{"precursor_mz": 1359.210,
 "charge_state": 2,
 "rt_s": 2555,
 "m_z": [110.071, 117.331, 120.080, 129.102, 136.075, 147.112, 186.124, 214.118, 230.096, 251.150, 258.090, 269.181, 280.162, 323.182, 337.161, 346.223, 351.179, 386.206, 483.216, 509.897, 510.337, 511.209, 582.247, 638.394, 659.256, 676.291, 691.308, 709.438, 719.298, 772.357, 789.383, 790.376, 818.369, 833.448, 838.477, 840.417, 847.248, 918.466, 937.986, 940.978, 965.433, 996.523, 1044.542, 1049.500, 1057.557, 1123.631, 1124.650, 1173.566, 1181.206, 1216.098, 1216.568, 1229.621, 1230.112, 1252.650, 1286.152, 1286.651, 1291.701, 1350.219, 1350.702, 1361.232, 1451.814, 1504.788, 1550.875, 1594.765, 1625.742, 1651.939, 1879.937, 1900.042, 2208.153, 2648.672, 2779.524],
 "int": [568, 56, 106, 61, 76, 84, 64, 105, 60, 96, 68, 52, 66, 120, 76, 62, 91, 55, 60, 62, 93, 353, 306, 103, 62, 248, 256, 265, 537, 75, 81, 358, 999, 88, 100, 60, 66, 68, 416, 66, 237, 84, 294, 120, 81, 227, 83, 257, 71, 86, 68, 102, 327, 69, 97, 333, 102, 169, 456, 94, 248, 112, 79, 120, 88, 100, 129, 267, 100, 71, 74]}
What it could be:
- AAAHC(cam)AHVFTTVSQITAIEAQHLLK, probability 0.99
Modified residues: carbamidomethylation on C5 | Chemical formula: C120H193N35O35S | Explained intensity: 63% | Source protein: Glycogen [starch] synthase, muscle (GYS1, P13807) | Organism: Homo sapiens | Observed mass: 2716.405 Da | Order not shown by the fragments: S13-I15, T16-I18, H22-L23
Marked peaks: b8 = 818.369; imm(H) = 110.071; b7 = 719.298; precursor-NH3(2+) = 1350.702; a8 = 790.376; b5 = 511.209; b6 = 582.247; y17 = 1900.042; y6 = 709.438; a7 = 691.308; y13 = 1451.814; b9 = 965.433; y10 = 1123.631; precursor-H2O(2+) = 1350.219; b18 = 1879.937; a4 = 323.182; b15 = 1594.765; imm(F) = 120.080; b3 = 214.118; y5 = 638.394; b23(2+) = 1229.621; y15 = 1651.939; y7 = 838.477; b24(2+) = 1286.152; internal HL = 251.150; y4 = 510.337; b4 = 351.179; y1 = 147.112; b15-NH3(2+) = 789.383; y14 = 1550.875; internal AQH = 337.161; y22(2+) = 1252.650; a3 = 186.124; y1-H2O = 129.102

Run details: The sample is from Homo sapiens. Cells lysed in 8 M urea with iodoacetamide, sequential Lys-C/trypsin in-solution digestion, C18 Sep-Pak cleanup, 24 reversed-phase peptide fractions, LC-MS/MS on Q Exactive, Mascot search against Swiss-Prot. Sample conditions: run type: fraction series; strain: HCCLM3; material: cells; health: hepatocellular carcinoma; method: Q Exactive, data-dependent LC-MS/MS. Fragmentation type: HCD.